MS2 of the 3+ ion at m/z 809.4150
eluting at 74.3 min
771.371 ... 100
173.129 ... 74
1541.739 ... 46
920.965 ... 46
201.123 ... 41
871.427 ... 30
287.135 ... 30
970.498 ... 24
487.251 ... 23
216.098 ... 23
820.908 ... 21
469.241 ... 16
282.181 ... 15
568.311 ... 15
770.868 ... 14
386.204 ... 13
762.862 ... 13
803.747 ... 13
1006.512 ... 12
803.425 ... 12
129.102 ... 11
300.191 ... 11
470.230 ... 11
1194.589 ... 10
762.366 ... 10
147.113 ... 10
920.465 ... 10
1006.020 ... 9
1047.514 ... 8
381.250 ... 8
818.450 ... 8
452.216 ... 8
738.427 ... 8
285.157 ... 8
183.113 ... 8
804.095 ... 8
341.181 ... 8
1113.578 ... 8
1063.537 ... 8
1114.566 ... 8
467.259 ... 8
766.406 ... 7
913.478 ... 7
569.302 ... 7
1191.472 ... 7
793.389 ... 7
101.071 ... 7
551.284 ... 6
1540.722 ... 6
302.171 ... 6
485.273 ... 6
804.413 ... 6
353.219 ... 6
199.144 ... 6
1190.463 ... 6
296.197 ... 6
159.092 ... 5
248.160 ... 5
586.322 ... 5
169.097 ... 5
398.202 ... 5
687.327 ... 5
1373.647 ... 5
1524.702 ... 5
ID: no confident match
Observed mass: 2425.223 Da

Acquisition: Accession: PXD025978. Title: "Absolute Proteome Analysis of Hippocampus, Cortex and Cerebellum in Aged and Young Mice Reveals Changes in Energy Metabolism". Sample origin: Mus musculus. Label-free total protein approach proteomics comparing young (1 month) and aged (22 month) mouse brains. Hippocampus, frontal cortex and cerebellum from five animals per age group were analysed to assess age-related changes in energy metabolism and neurotransmission proteins. Recorded for this sample: strain: C57BL/10J; extract: SDS lysate, MED FASP LysC and trypsin digest. Peptides were generated by digestion with trypsin. Fragment spectra were generated by HCD and measured on Q Exactive HF.